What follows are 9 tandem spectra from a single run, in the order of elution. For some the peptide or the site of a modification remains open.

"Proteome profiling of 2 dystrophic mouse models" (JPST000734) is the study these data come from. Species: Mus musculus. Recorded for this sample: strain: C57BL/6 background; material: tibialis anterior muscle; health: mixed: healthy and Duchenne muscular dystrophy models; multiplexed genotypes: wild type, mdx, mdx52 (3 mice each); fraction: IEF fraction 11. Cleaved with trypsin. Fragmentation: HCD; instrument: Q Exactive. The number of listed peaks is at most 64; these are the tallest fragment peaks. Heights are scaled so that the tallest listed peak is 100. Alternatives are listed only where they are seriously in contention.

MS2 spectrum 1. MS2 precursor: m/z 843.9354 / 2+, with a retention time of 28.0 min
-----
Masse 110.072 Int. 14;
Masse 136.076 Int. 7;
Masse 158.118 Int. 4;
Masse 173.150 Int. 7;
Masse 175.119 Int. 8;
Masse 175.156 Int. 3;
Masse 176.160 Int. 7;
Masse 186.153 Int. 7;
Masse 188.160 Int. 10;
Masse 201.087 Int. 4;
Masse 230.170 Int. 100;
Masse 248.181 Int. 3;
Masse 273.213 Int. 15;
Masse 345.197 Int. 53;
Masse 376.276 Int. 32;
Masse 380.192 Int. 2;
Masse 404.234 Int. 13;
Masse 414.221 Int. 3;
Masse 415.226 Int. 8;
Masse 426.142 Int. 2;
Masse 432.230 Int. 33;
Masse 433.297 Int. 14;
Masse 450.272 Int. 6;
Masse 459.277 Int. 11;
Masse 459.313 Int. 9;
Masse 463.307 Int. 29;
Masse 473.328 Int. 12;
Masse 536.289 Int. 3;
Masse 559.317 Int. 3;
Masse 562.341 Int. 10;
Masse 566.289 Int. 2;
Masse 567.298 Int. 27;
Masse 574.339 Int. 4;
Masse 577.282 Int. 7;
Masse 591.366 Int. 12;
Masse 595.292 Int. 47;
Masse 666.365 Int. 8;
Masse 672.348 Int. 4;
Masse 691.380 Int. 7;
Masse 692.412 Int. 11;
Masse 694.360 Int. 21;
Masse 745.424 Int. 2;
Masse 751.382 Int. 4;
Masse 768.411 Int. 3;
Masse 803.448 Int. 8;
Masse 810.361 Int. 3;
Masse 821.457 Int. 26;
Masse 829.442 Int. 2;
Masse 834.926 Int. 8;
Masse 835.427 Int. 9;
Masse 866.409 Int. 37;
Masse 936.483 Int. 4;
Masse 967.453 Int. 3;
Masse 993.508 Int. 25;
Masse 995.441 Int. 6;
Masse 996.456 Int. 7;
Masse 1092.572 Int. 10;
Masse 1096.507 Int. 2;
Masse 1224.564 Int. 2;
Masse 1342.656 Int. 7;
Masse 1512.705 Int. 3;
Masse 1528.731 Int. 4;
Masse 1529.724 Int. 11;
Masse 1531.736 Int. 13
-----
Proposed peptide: (tmt)-DSYVGDETQSK(tmt) (confidence 75%); or something else (confidence 25%)
Precursor neutral mass: 1685.856 Da
Fragment ions: Imm-Y at 136.076, intact tag at 230.170, b1 at 345.197, y1 at 376.276, a2 at 404.234, b2-H2O at 414.221, b2 at 432.230, y2 at 463.307, a3 at 567.298, y3-NH3 at 574.339, b3-H2O at 577.282, y3 at 591.366, b3 at 595.292, a4 at 666.365, y4 at 692.412, b4 at 694.360, b5 at 751.382, y5-H2O at 803.448, y5 at 821.457, precursor-H2O++ at 834.926, precursor-NH3++ at 835.427, b6 at 866.409, y6 at 936.483, y7 at 993.508, y8 at 1092.572, b8 at 1096.507, b9 at 1224.564, y10 at 1342.656

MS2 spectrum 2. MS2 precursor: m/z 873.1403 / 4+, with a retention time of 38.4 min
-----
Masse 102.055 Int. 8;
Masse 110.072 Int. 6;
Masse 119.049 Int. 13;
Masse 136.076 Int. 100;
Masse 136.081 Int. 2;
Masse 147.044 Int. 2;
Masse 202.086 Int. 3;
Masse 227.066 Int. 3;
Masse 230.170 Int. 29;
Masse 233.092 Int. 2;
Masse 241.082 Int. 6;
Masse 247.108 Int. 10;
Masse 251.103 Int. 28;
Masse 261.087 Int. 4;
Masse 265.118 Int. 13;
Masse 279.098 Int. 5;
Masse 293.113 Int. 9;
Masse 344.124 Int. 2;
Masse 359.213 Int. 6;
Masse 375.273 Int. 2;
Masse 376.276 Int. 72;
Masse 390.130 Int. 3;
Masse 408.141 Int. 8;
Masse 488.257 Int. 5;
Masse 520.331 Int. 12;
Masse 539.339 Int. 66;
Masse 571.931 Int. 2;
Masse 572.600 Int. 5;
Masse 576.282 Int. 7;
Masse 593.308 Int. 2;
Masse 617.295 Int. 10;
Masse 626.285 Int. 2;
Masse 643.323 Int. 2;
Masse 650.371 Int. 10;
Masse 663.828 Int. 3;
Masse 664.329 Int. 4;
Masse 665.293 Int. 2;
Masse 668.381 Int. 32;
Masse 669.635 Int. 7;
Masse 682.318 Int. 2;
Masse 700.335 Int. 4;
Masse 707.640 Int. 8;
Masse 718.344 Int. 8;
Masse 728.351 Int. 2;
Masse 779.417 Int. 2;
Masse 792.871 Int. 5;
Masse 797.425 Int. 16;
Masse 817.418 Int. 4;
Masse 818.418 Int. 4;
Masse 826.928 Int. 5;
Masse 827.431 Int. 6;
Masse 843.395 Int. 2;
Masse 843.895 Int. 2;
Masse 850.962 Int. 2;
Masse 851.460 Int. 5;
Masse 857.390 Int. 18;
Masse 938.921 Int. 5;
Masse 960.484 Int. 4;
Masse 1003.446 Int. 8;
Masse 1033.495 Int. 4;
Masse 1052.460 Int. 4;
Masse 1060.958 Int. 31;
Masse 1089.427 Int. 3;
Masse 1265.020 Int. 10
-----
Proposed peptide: (tmt)-EEETVSEHREEEYEDYEDYEEYK(tmt) via the M+2 peak (confidence 99%)
PTMs: a TMT 6/10/11-plex tag on the N-terminus and a TMT 6/10/11-plex tag on K23
Molecular formula: C145[13C]8H217N31[15N]2O60
Intensity explained: 81%
Backbone bonds with an ion: 18 of 22
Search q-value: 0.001
Precursor neutral mass: 3488.532 Da (M+2 peak)
Fragment ions: Imm-E at 102.055, Imm-H at 110.072, Imm-Y at 136.076, intact tag at 230.170, internal DY-CO at 251.103, internal EY-CO at 265.118, internal DY at 279.098, internal EY at 293.113, b1 at 359.213, y1 at 376.276, internal YED-H2O at 390.130, internal YED at 408.141, b2 at 488.257, y2 at 539.339, b12+++ at 571.931, b3 at 617.295, b13+++ at 626.285, y3-H2O at 650.371, b9++ at 663.828, b9++ isotope at 664.329, y3 at 668.381, b4-H2O at 700.335, b15+++ at 707.640, b4 at 718.344, b10++ at 728.351, y4-H2O at 779.417, b11++ at 792.871, y4 at 797.425, b5 at 817.418, b5 isotope at 818.418, b12++ at 857.390, b13++ at 938.921, y5 at 960.484, b14++ at 1003.446, b7 at 1033.495, b15++ at 1060.958

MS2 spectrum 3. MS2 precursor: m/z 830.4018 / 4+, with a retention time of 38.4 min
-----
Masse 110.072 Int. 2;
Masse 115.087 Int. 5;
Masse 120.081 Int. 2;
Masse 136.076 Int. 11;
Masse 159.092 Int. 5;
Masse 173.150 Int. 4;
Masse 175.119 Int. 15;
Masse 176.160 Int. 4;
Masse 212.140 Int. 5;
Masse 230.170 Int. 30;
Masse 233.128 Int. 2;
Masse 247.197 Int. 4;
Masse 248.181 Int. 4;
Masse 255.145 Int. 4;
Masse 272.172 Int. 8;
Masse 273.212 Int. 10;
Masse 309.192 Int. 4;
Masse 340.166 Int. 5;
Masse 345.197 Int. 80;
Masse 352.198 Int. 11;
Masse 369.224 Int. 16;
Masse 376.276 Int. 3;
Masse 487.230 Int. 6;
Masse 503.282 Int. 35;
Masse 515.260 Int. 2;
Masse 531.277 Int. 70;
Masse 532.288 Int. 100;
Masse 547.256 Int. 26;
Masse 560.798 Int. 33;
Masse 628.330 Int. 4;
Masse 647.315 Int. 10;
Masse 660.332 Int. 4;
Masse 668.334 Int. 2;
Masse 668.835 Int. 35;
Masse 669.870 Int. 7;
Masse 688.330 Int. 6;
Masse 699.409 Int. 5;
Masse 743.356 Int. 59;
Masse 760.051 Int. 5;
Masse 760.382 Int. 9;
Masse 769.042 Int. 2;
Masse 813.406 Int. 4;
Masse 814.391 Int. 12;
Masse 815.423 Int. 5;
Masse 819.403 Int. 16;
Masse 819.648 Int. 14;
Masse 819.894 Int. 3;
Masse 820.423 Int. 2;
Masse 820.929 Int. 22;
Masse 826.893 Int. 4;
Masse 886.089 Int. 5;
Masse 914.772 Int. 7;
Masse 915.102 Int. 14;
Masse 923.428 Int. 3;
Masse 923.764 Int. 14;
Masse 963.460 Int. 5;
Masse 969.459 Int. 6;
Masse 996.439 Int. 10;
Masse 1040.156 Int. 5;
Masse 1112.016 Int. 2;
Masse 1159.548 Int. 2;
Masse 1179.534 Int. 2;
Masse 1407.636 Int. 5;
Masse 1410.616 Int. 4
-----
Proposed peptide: (tmt)-DSDK(tmt)TDTDWRARPTTDSFDDYPPR via the M+3 peak (confidence 90%)
PTMs: a TMT 6/10/11-plex tag on the N-terminus and a TMT 6/10/11-plex tag on K4
Molecular formula: C137[13C]8H217N37[15N]2O50
Intensity explained: 53%
Backbone bonds with an ion: 12 of 23
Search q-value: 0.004
Precursor neutral mass: 3317.578 Da (M+3 peak)
Fragment ions: Imm-F at 120.081, Imm-Y at 136.076, Imm-W at 159.092, y1 at 175.119, intact tag at 230.170, y2-NH3 at 255.145, y2 at 272.172, b1 at 345.197, y3-NH3 at 352.198, y3 at 369.224, b5++ at 503.282, y4-NH3 at 515.260, y4 at 532.288, b3 at 547.256, b6++ at 560.798, y5 at 647.315, b8++ at 668.835, y8 at 996.439, y12 at 1410.616

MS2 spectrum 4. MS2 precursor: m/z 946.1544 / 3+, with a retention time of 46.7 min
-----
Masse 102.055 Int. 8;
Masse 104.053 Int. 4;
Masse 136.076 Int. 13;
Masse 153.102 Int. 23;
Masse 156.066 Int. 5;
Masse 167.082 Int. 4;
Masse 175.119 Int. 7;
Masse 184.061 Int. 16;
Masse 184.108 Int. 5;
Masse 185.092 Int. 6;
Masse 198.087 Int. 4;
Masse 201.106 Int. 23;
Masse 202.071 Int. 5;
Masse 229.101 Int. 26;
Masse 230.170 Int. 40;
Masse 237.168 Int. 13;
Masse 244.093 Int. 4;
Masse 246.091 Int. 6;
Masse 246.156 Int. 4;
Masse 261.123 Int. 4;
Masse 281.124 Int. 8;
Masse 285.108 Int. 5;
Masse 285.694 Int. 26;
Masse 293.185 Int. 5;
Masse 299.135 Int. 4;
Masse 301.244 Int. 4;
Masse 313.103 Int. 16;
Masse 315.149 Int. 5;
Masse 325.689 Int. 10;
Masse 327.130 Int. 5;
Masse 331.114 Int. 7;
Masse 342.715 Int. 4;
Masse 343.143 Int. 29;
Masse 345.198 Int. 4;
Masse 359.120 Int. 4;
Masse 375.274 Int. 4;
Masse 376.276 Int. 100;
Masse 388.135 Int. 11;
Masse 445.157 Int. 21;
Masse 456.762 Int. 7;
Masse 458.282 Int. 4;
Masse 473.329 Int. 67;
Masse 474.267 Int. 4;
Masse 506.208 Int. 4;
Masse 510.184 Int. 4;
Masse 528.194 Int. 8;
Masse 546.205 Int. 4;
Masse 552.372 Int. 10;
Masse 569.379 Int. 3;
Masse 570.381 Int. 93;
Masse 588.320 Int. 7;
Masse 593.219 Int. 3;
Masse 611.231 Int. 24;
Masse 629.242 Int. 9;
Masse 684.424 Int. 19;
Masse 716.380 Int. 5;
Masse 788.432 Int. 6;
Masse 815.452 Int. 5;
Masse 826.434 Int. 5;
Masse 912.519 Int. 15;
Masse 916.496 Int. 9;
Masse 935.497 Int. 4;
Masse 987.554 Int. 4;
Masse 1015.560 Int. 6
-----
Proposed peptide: (tmt)-TEGGTTVTVK(succ)DDQVYPMNPPK(tmt) via the M+1 peak (confidence 40%); or something else (confidence 60%)
Precursor neutral mass: 2835.441 Da (M+1 peak)
Fragment ions: Imm-E at 102.055, Imm-M at 104.053, Imm-Y at 136.076, internal PM-CO at 201.106, internal PM at 229.101, intact tag at 230.170, y2++ at 237.168, internal DQ at 244.093, internal MN at 246.091, internal YP at 261.123, y3++ at 285.694, y4++ at 342.715, internal PMN at 343.143, internal DDQ at 359.120, y1 at 376.276, y6++ at 456.762, y2 at 473.329, internal YPMN at 506.208, y3-H2O at 552.372, y3 at 570.381, y4 at 684.424, y6 at 912.519

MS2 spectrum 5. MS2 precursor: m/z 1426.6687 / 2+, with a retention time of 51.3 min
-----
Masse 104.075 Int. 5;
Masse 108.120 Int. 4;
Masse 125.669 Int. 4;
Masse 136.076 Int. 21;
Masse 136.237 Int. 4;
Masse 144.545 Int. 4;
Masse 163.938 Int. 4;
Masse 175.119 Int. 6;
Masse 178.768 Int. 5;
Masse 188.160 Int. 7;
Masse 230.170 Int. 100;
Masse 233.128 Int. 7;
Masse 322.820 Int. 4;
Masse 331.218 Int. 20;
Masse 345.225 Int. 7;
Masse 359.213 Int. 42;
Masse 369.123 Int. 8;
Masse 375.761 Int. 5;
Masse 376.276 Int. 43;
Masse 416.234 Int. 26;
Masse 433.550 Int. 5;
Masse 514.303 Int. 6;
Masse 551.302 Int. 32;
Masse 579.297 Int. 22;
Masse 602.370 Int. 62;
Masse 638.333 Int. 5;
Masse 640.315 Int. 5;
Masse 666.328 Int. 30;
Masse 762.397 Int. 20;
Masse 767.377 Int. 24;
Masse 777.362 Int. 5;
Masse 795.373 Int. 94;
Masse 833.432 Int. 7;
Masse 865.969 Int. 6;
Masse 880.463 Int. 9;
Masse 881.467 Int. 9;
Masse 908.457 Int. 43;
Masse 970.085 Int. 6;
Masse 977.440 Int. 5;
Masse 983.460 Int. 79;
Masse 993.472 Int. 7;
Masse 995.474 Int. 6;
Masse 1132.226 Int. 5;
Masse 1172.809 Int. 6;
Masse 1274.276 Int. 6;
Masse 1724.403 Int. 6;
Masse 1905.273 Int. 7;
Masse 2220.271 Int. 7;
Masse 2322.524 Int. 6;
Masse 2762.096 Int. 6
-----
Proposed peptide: (tmt)-EGYSELPYLDM(ox)ESVC(cam)AC(cam)PEK(tmt) via the M+1 peak (confidence 95%)
PTMs: a TMT 6/10/11-plex tag on the N-terminus, oxidation on M11, carbamidomethylation on C15, carbamidomethylation on C17 and a TMT 6/10/11-plex tag on K20
Molecular formula: C117[13C]8H193N25[15N]2O42S3
Intensity explained: 72%
Backbone bonds with an ion: 11 of 19
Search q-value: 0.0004
Precursor neutral mass: 2851.323 Da (M+1 peak)
Fragment ions: Imm-Y at 136.076, intact tag at 230.170, a1 at 331.218, b1 at 359.213, y1 at 376.276, b2 at 416.234, a3 at 551.302, b3 at 579.297, y3 at 602.370, a4 at 638.333, b4 at 666.328, y4 at 762.397, a5 at 767.377, b5-H2O at 777.362, b5 at 795.373, y5 at 833.432, a6 at 880.463, a6 isotope at 881.467, b6 at 908.457, y6 at 993.472

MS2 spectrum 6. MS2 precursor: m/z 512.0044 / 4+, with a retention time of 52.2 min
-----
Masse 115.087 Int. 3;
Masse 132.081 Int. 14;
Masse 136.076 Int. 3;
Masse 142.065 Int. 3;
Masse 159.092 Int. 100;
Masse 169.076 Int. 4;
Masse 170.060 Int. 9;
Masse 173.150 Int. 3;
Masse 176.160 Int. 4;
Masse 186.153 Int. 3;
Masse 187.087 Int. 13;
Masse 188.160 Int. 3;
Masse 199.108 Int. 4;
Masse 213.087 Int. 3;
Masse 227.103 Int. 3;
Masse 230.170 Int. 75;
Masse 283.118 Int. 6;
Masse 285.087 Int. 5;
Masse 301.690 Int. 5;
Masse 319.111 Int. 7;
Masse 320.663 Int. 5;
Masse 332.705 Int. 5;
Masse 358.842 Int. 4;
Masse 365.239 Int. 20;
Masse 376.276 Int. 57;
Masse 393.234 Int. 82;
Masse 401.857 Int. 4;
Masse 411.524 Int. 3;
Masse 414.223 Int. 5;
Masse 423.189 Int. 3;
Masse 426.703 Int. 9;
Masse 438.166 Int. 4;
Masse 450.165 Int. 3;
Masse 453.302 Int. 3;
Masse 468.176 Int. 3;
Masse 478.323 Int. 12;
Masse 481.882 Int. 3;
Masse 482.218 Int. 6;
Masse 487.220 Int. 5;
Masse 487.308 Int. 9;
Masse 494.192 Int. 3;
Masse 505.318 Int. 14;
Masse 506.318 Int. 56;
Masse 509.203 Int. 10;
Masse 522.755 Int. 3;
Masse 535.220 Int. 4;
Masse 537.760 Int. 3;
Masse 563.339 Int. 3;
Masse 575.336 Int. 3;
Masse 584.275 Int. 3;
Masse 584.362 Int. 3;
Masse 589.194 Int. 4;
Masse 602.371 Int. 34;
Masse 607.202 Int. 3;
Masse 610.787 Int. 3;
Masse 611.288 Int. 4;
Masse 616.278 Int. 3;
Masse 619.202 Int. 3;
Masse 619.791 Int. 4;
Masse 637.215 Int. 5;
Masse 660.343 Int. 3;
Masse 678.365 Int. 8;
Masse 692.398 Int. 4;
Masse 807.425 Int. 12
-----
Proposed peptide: (tmt)-YLWDASVEPDPEK(tmt) with a calcium ion in place of two protons (+37.947 Da) (unlocalised) (confidence 90%)
Precursor neutral mass: 2043.988 Da
Fragment ions: Imm-Y at 136.076, Imm-W at 159.092, internal EP-CO at 199.108, internal EP at 227.103, intact tag at 230.170, y3++ at 301.690, a1 at 365.239, y1 at 376.276, b1 at 393.234, y5++ at 426.703, a2 at 478.323, y6-H2O++ at 482.218, y2-H2O at 487.308, y2 at 505.318, b2 at 506.318, y8++ at 584.275, y3-H2O at 584.362, y3 at 602.371, y9-H2O++ at 610.787, y9-H2O++ isotope at 611.288, y9++ at 619.791, b3 at 692.398, b4 at 807.425

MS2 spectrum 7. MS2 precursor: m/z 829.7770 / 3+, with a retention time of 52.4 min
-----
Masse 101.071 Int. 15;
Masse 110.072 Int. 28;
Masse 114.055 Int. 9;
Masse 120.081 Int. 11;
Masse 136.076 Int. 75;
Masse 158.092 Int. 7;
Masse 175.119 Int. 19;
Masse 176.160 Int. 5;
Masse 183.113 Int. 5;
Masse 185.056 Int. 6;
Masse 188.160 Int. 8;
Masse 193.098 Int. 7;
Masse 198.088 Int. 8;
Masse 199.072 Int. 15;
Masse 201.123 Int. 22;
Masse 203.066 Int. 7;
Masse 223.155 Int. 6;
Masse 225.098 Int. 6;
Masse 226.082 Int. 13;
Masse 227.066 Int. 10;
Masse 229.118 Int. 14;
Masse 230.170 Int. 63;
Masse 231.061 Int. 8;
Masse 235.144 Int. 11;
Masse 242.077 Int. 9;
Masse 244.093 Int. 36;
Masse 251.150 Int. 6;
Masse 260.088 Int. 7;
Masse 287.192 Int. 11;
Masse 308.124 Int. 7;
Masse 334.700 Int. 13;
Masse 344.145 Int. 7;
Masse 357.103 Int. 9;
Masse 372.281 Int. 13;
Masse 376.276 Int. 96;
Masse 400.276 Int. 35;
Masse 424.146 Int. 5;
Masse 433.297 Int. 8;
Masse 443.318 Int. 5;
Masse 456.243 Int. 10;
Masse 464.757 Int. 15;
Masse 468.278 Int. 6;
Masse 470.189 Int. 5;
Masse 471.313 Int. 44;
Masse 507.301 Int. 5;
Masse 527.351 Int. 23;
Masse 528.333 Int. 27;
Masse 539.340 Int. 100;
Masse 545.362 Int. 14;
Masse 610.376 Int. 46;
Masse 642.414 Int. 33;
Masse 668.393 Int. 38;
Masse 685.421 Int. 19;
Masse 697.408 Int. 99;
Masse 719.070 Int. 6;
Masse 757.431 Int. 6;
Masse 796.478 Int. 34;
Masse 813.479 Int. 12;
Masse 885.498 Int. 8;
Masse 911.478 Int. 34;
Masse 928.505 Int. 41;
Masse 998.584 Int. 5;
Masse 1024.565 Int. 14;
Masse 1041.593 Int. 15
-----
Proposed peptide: (tmt)-GIAGR(cit)QDILDDSGYVSAYK(tmt) (confidence 90%)
PTMs: a TMT 6/10/11-plex tag on the N-terminus, citrullination on R5 and a TMT 6/10/11-plex tag on K19
Molecular formula: C104[13C]8H177N25[15N]2O36
Intensity explained: 76%
Backbone bonds with an ion: 13 of 18
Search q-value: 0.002
Precursor neutral mass: 2486.309 Da
Fragment ions: Imm-Q at 101.071, Imm-Y at 136.076, internal DS-H2O at 185.056, internal DI-CO at 201.123, internal DS at 203.066, internal DI at 229.118, intact tag at 230.170, internal DD at 231.061, internal DSG-H2O at 242.077, internal QD at 244.093, internal DSG at 260.088, b1 at 287.192, internal SGY at 308.124, b5-NH3++ at 334.700, internal LDD at 344.145, a2 at 372.281, y1 at 376.276, b2 at 400.276, a3 at 443.318, b7-NH3++ at 456.243, b7++ at 464.757, b3 at 471.313, b4 at 528.333, y2 at 539.340, y3 at 610.376, b5-NH3 at 668.393, b5 at 685.421, y4 at 697.408, y5 at 796.478, b6 at 813.479, b7-NH3 at 911.478, b7 at 928.505, b8-NH3 at 1024.565, b8 at 1041.593

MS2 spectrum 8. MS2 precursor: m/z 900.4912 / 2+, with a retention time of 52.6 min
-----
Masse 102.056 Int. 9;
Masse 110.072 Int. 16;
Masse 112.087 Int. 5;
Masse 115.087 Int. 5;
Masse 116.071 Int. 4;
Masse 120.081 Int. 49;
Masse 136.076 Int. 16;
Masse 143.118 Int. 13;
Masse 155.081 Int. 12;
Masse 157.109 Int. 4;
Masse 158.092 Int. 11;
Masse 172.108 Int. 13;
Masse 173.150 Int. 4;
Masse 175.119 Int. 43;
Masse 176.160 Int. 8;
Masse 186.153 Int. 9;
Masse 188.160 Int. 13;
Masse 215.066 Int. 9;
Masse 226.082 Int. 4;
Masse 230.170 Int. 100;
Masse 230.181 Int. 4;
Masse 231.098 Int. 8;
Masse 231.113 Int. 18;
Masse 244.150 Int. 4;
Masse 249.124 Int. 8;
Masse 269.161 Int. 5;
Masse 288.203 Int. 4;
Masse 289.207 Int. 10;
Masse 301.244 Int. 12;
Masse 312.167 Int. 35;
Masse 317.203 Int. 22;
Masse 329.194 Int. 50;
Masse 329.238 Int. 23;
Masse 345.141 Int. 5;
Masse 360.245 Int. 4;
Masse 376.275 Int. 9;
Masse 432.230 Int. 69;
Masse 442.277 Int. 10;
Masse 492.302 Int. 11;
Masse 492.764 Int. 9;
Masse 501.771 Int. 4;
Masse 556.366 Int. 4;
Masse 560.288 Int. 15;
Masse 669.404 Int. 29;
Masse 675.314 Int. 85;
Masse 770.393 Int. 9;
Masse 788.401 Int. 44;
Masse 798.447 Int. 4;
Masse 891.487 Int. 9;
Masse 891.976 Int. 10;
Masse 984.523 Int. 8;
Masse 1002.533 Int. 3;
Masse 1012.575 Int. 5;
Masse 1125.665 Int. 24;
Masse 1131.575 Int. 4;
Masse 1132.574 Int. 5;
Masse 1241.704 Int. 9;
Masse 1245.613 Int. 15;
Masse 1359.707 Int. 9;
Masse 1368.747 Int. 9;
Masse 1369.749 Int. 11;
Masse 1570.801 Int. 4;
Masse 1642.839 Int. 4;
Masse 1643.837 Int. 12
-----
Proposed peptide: (tmt)-SN(deam)QDLITENLLPGR (confidence 99%)
PTMs: a TMT 6/10/11-plex tag on the N-terminus and deamidation on N2
Molecular formula: C74[13C]4H131N20[15N]O27
Intensity explained: 68%
Backbone bonds with an ion: 11 of 13
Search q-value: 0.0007
Precursor neutral mass: 1798.968 Da
Fragment ions: Imm-E at 102.056, Imm-R-NH3 at 112.087, internal PG at 155.081, y1-H2O at 157.109, y1-NH3 at 158.092, y1 at 175.119, intact tag at 230.170, internal TE at 231.098, a1 at 289.207, y3-NH3 at 312.167, b1 at 317.203, y3 at 329.194, internal TEN at 345.141, b2 at 432.230, y4 at 442.277, b3 at 560.288, y6 at 669.404, b4 at 675.314, b5-H2O at 770.393, b5 at 788.401, y7 at 798.447, precursor-H2O++ at 891.487, precursor-NH3++ at 891.976, b7-H2O at 984.523, b7 at 1002.533, y9 at 1012.575, y10 at 1125.665, b8 at 1131.575, b8 isotope at 1132.574, b9 at 1245.613, y12 at 1368.747, y12 isotope at 1369.749

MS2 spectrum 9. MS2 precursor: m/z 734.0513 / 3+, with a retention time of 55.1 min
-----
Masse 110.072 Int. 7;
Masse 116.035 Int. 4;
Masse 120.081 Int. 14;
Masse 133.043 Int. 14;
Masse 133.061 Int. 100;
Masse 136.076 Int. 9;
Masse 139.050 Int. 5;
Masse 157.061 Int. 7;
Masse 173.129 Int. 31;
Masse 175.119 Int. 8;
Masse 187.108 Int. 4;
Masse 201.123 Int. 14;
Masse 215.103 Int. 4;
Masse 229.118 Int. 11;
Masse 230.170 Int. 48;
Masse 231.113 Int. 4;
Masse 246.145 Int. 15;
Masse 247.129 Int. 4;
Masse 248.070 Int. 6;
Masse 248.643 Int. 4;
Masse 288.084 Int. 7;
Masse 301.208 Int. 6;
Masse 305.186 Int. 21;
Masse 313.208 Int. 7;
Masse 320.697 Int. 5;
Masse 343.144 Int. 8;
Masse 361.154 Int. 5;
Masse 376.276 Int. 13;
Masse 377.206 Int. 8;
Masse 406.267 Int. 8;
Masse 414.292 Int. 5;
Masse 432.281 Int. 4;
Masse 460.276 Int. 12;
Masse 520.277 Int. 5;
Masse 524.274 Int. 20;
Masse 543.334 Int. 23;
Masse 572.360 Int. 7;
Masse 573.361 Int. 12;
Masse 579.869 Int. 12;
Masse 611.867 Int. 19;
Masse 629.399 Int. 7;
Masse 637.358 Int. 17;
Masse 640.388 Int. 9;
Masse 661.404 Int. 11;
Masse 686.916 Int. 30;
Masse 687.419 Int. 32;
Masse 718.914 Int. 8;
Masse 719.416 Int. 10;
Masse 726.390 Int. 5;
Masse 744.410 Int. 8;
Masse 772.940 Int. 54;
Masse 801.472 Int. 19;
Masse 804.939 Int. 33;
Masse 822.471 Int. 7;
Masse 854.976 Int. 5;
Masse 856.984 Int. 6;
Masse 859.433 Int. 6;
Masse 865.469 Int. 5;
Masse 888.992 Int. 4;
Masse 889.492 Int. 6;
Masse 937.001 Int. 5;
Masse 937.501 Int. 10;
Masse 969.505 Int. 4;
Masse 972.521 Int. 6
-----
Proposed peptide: (tmt)-M(ox)FIIDK(tmt)VDGDVC(cam)SLN (confidence 99%)
PTMs: a TMT 6/10/11-plex tag on the N-terminus, oxidation on M1, a TMT 6/10/11-plex tag on K6 and carbamidomethylation on C12
Molecular formula: C90[13C]8H160N20[15N]2O30S2
Intensity explained: 49%
Backbone bonds with an ion: 10 of 14
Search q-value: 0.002
Precursor neutral mass: 2199.132 Da
Cleavage: one end was not made by the enzyme
Fragment ions: y1-NH3 at 116.035, Imm-F at 120.081, Imm-C(cam) at 133.043, y1 at 133.061, y2-NH3 at 229.118, intact tag at 230.170, y2 at 246.145, internal DGD at 288.084, internal C(cam)SL-H2O at 343.144, internal C(cam)SL at 361.154, b1 at 377.206, b2-CH4SO at 460.276, b2 at 524.274, internal DK(tmt)V at 572.360, b3-CH4SO at 573.361, b6++ at 611.867, b3 at 637.358, b7++ at 661.404, b8++ at 718.914, b8++ isotope at 719.416, b5-CH4SO at 801.472, b10++ at 804.939, b5 at 865.469